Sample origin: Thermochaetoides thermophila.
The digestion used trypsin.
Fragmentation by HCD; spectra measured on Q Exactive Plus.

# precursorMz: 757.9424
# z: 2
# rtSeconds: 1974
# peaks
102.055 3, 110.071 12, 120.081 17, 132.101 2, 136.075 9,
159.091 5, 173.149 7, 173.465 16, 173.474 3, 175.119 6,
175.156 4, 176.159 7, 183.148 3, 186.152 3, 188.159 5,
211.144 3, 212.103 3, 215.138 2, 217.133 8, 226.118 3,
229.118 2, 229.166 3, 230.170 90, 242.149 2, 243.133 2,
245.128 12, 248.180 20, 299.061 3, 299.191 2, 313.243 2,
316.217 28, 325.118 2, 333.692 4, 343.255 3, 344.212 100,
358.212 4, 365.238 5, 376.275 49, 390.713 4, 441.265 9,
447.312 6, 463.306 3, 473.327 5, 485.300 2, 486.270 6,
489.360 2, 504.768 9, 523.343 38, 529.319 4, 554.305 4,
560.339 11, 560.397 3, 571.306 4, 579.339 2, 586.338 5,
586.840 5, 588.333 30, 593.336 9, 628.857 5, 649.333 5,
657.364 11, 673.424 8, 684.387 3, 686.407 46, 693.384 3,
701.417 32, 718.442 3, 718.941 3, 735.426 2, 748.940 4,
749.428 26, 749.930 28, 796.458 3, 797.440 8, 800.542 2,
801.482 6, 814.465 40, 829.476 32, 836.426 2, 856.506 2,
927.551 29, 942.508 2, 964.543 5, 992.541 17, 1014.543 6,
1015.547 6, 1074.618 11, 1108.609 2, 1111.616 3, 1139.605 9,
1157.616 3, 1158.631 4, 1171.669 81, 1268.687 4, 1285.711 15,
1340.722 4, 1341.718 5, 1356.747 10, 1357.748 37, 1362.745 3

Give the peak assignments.
imm. F 120.081
imm. Y 136.075
PF-28 internal 217.133
tag ion 230.170
LQ internal 242.149
PF internal 245.128
a1 316.217
b1 344.212
PFL internal 358.212
y1 376.275
b2 441.265
PFLQ internal 486.270
y2 523.343
a3 560.339
b3-17 571.306
y7^2 586.338
y7^2 iso1 586.840
b3 588.333
PFLQY internal 649.333
a4 673.424
b4-17 684.387
y3 686.407
b4 701.417
precursor-18^2 748.940
precursor-17^2 749.428
precursor-17^2 iso1 749.930
y4-18 796.458
y4-17 797.440
a5 801.482
y4 814.465
b5 829.476
y5 927.551
a6 964.543
b6 992.541
y6 1074.618
a7 1111.616
b7 1139.605
y7 1171.669

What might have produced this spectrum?
(tmt)-NPFLQYFK(tmt)
Match probability: 99%
Alternatives: none

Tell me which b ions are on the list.
b1, b2, b3, b4, b5, b6 and b7.

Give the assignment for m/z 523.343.
The peak at m/z 523.343 belongs to y2, i.e. the last 2 residues (FK), charge 1+.